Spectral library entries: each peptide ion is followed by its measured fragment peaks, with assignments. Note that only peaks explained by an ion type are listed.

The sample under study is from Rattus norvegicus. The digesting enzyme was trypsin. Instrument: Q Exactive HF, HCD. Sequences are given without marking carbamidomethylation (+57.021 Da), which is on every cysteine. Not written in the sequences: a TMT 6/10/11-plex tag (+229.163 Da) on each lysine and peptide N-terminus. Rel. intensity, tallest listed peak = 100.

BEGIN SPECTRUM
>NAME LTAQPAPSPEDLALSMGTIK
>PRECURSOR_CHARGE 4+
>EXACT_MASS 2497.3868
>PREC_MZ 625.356
643.40,100 b4
376.28,60 y1
647.43,36 y4
515.34,27 b3
811.49,25 b6
489.36,20 y2
865.50,17 y6
342.13,17 internal PED
101.07,15 immonium Q
230.17,12 cleaved tag
778.48,11 y5
590.41,11 y3
629.42,11 y4-H2O
847.50,10 y6-H2O
978.59,9 y7
444.30,7 b2
104.05,7 immonium M
615.41,7 a4
141.10,7 internal PA-CO
185.09,7 internal PS
169.10,6 internal PA
1049.63,6 y8
343.25,5 b1
455.22,5 internal PEDL
102.06,4 immonium E
227.10,4 internal PE
END SPECTRUM
Posterior probability: 0.99

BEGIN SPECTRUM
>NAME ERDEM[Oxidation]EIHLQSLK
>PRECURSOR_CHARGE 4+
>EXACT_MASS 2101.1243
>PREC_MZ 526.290
110.07,100 immonium H
576.39,89 y3
376.28,81 y1
643.31,46 b8++
489.36,35 y2
704.45,31 y4
230.17,31 cleaved tag
574.78,27 b7++
687.43,23 y4-NH3
518.23,17 b6++
510.29,16 precursor-CH4SO++++
510.54,15 precursor-CH4SO++++ iso1
101.07,14 immonium Q
429.21,12 b8+++
343.72,11 y4-H2O++
1148.54,8 b7
477.80,8 y6++
242.15,7 internal LQ
817.53,7 y5
251.15,7 internal IH
699.85,7 b9++
686.44,6 y4-H2O
487.31,6 a2
102.06,6 immonium E
509.59,6 b10+++
576.30,5 b12+++
1084.55,5 b7-CH4SO
759.38,5 b4
END SPECTRUM
Posterior probability: 0.99